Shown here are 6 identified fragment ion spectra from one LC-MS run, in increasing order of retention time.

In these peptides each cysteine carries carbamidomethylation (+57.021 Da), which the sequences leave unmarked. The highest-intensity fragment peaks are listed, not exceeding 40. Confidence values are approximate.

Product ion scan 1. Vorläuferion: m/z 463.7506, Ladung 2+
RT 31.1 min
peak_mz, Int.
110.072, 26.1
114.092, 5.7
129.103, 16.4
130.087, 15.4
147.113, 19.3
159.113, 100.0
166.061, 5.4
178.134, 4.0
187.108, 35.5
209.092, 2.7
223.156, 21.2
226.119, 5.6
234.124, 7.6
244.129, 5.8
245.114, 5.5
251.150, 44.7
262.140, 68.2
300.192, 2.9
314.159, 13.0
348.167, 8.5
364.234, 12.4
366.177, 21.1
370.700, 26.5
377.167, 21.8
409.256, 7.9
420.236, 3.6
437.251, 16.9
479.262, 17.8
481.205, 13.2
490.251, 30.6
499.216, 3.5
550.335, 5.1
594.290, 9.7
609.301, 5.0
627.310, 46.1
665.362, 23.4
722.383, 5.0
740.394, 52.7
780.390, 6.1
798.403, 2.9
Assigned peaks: a2 (159.113), y2 (262.140), y6 (740.394), y5 (627.310), internal LH (251.150), b2 (187.108), y4 (490.251), y6^2+ (370.700), H immonium (110.072), b6 (665.362), y3 (377.167), internal LH-28 (223.156), internal HID (366.177), y1 (147.113), internal LHID (479.262), b4 (437.251), y1-18 (129.103), y1-17 (130.087), internal HIDD (481.205), y5^2+ (314.159), internal LHI (364.234), a4 (409.256), b7 (780.390), y2-18 (244.129), y2-17 (245.114), b5 (550.335), y6-18 (722.383), y5-18 (609.301), y7^2+ (420.236), b3 (300.192)
Plausible peptides:
1. SVLHIDDK, secure, 99%

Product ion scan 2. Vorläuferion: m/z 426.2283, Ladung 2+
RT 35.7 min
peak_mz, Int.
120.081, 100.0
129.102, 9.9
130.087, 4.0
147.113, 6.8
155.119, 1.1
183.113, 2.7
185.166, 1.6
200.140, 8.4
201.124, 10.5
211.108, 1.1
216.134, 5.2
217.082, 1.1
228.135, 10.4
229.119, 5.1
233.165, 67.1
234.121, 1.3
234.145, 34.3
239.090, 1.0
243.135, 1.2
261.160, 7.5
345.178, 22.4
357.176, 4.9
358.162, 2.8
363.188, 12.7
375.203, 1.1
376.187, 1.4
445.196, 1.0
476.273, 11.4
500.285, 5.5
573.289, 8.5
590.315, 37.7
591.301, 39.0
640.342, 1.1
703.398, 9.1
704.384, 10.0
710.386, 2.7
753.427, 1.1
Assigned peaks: F immonium (120.081), a2 (233.165), y5 (591.301), y2 (234.145), y3-18 (345.178), y3 (363.188), y4 (476.273), internal IN[Deamidated]-28 (201.124), y6 (704.384), y1-18 (129.102), y5-18 (573.289), b2 (261.160), y1 (147.113), y2-18 (216.134), internal IN[Deamidated] (229.119), y1-17 (130.087), internal N[Deamidated]IE (358.162), b3 (376.187), internal IE (243.135), internal ES (217.082), internal N[Deamidated]IES (445.196)
Plausible peptides:
1. FIN[Deamidated]IESK, secure, 99%

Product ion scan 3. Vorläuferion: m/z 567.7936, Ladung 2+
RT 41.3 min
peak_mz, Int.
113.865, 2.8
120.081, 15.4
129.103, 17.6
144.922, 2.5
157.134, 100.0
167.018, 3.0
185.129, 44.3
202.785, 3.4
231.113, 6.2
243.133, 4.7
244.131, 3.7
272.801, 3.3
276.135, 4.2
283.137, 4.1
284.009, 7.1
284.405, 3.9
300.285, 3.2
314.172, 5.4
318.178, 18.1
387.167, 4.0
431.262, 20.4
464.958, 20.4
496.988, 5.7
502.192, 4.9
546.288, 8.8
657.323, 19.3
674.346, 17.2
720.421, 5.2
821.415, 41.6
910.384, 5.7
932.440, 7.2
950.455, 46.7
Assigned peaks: a2 (157.134), y8 (950.455), b2 (185.129), y7 (821.415), y4 (431.262), y6-17 (657.323), y3 (318.178), y1-18 (129.103), y6 (674.346), F immonium (120.081), y5 (546.288), y8-18 (932.440), b3 (314.172), internal LE (243.133), internal FQ (276.135), y2-17 (244.131)
Plausible peptides:
1. ALEFQDLGNK, secure, 99%

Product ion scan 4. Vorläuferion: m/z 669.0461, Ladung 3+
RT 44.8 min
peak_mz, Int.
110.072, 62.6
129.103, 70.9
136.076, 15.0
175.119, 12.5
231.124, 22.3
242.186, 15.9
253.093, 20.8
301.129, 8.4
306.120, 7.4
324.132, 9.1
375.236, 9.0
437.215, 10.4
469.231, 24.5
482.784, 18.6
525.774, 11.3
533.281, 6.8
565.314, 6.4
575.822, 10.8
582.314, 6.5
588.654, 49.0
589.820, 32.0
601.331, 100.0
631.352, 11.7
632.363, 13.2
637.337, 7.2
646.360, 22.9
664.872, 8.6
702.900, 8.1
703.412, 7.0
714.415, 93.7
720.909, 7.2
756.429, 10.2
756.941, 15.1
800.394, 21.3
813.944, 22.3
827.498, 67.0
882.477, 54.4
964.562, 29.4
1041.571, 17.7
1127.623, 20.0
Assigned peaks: y5 (601.331), y6 (714.415), y7 (827.498), H immonium (110.072), y15^2+ (882.477), y15^3+ (588.654), b10^2+ (589.820), y8 (964.562), b11^2+ (646.360), y14^2+ (813.944), internal HD (253.093), y9 (1127.623), y8^2+ (482.784), b9 (1041.571), b2 (242.186), Y immonium (136.076), y1 (175.119), y16^3+ (631.352), internal HDAL (437.215), y13^2+ (756.429), internal HDA (324.132), y3 (375.236), internal YH (301.129), b12^2+ (702.900), y12^2+ (720.909), b5 (565.314)
Plausible peptides:
1. IKHDALSIYHILPETVR, secure, 99%

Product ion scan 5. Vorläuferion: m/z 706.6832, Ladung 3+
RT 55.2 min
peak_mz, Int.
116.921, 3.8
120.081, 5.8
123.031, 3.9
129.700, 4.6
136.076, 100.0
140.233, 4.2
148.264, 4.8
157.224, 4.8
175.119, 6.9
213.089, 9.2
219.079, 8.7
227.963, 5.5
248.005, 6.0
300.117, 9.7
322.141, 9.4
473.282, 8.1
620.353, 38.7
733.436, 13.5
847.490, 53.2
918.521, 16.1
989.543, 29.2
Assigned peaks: Y immonium (136.076), y7 (847.490), y5 (620.353), y9 (989.543), y8 (918.521), y6 (733.436), internal PDS (300.117), b3 (322.141), internal PD (213.089), internal M[Oxidation]A (219.079), y4 (473.282), y1 (175.119), F immonium (120.081)
Plausible peptides:
1. TGYPDSVYVM[Oxidation]AANIFQGIR, probable, 90%

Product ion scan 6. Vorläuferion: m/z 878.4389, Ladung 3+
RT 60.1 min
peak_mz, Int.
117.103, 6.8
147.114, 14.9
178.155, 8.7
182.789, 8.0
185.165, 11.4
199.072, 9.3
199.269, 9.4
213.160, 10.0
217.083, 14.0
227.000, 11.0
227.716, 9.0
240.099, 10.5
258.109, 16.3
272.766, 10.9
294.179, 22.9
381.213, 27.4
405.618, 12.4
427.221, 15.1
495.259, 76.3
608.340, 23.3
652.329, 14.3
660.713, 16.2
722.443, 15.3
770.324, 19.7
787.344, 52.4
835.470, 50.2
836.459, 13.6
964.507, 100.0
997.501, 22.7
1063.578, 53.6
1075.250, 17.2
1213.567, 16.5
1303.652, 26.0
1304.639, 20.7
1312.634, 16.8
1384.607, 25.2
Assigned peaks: y8 (964.507), y4 (495.259), y9 (1063.578), b7 (787.344), y7 (835.470), y3 (381.213), y11-17 (1303.652), y5 (608.340), y2 (294.179), b9 (997.501), b7-17 (770.324), b12 (1312.634), b11 (1213.567), internal QE (258.109), internal EPIS (427.221), y1 (147.114), y11-17^2+ (652.329), internal SE (217.083), a2 (185.165), internal QE-18 (240.099), b2 (213.160), internal SE-18 (199.072)
Plausible peptides:
1. VLSDNEEPISEVQEVENLLNSFK picked at isotope +1, probable, 90%

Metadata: Source species: Homo sapiens. Digestion of the proteins employed trypsin. MS/MS fragmentation: HCD.